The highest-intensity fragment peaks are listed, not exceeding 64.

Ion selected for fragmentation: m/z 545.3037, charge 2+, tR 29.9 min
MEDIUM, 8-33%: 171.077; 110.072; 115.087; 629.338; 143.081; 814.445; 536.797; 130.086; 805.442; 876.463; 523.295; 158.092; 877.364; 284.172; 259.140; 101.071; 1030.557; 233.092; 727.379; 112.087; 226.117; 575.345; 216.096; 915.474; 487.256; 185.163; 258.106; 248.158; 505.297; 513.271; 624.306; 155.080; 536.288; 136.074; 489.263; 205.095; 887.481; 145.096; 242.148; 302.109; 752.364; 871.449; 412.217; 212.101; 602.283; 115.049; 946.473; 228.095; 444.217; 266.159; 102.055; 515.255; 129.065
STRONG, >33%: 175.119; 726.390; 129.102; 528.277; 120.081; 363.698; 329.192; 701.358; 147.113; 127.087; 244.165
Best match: [Carbamidomethyl]-RATESVITR (confidence 50%); RATE[Carbamidomethyl]SVITR (confidence 15%)
Positional isomers that this scan does not fully resolve.
Neutral mass: 1088.593 Da
Explained peaks (top candidate): 102.055 [imm E] | 112.087 [imm R-17] | 158.092 [y1-17] | 175.119 [y1] | 259.140 [y2-17] | 515.255 [b4] | 536.797 [p-17^2] | 575.345 [y5] | 602.283 [b5] | 701.358 [b6] | 805.442 [y7] | 814.445 [b7] | 876.463 [y8] | 915.474 [b8]

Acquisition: The sample is from Mus musculus. Recorded for this sample: genotype: wild type; material: bladder; extract: integral membrane fraction (carbonate-extracted); time: adult. Cleaved with trypsin.